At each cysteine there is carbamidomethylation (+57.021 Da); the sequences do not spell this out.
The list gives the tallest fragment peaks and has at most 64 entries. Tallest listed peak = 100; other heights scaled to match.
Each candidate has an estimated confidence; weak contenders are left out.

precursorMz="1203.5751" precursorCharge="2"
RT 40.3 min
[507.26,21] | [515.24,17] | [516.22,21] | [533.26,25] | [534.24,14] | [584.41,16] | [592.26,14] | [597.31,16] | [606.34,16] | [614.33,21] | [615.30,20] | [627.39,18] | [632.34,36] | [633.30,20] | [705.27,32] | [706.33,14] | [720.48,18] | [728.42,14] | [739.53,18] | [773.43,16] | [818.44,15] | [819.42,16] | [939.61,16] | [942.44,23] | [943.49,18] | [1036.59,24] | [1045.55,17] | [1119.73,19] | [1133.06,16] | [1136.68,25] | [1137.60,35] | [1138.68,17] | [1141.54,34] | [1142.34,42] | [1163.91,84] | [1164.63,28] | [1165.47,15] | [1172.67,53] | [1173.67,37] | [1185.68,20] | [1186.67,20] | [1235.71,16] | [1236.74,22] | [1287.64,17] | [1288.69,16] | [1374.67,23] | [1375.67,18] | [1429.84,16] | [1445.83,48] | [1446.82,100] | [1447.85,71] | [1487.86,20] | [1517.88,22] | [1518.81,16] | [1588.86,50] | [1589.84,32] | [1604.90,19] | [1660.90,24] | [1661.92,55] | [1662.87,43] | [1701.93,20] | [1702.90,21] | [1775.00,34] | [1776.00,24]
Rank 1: M[Oxidation]DSQNLITLSDPTSFITESYK (90%)
Formula: C104H164N24O39S | Theoretical neutral mass: 2405.1308 Da | Precursor error: +2.0 ppm | Bonds covered: 8 of 20 | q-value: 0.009 | Order not fixed by the main ion series: M1-N5, P12-I16, T17-K21
Interpreted peaks: [(592.26, "b5"), (627.39, "y5"), (705.27, "b6"), (706.33, "b6 13C"), (818.44, "b7"), (1119.73, "b10"), (1172.67, "y10"), (1173.67, "y10 13C"), (1287.64, "y11"), (1288.69, "y11 13C"), (1374.67, "y12"), (1375.67, "y12 13C"), (1487.86, "y13"), (1588.86, "y14"), (1589.84, "y14 13C"), (1701.93, "y15"), (1702.90, "y15 13C")]

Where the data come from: Protease: trypsin. The measurements used Orbitrap Fusion Lumos as the mass spectrometer and HCD for fragmentation. Low-resolution MS/MS; allow 0.5 m/z on fragment masses.